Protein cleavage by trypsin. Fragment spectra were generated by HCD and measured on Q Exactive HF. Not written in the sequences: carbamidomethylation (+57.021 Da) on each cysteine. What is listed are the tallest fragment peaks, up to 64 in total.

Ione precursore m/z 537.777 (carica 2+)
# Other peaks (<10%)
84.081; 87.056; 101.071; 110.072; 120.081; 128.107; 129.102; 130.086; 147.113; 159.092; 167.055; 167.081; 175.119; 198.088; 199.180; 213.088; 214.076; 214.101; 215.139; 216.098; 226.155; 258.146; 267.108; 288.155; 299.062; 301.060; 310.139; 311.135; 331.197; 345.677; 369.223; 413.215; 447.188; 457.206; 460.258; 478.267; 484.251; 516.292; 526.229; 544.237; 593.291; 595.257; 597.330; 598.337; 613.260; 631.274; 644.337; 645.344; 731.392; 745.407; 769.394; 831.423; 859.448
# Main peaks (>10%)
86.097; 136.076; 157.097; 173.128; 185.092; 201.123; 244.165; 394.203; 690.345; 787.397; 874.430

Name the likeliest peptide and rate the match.
SISPPDFSPK
Estimated probability: 99%

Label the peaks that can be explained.
immonium K-NH3 84.08
immonium L/I 86.10
immonium F 120.08
y(1)-H2O 129.10
y(1)-NH3 130.09
y(1) 147.11
internal SP-CO 157.10
internal SP-H2O 167.08
a(2) 173.13
internal SP 185.09
b(2) 201.12
internal PD 213.09
y(2)-H2O 226.16
y(2) 244.17
b(3) 288.16
internal PPD 310.14
y(3) 331.20
y(6)++ 345.68
y(7)++ 394.20
internal PDFS 447.19
internal PPDF 457.21
y(4)-H2O 460.26
y(4) 478.27
internal PPDFS 544.24
y(5) 593.29
y(6) 690.35
y(7)-H2O 769.39
y(7) 787.40
y(8) 874.43

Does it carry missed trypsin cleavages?
Missed cleavages: none.

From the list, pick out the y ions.
y1, y2, y3, y4, y5, y6, y7 and y8.